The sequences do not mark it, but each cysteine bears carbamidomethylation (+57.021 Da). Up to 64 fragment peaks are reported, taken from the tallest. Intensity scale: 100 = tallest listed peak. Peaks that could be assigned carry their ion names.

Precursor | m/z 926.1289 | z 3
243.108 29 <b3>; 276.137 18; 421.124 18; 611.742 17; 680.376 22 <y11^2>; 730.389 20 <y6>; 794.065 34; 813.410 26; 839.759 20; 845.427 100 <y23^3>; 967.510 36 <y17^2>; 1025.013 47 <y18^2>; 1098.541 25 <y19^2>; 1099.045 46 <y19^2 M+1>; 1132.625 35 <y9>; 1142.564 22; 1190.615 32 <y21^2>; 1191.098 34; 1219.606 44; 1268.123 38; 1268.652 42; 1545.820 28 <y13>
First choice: GNAPGPSFDTTSVGENIVFRPSVNWK
Posterior probability: 0.90
Chemical formula: C124H186N34O39
Intensity explained: 57%
Bond coverage: 9 of 25
Protein: Eukaryotic translation initiation factor 3 subunit G (TIF35, A0A1L9UJK3)
Taxon: Aspergillus brasiliensis
Measured neutral mass: 2775.365 Da
Order not fixed by the main ion series: G1-A3, P4-G5, P6-S7, T10-V13, G14-E15, N16-I17, V18-R20, P21-K26

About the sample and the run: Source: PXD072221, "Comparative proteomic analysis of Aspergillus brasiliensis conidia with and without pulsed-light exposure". The sample was sourced from Aspergillus brasiliensis CBS 101740. The sample was digested using trypsin. Spectrometer: Q Exactive HF.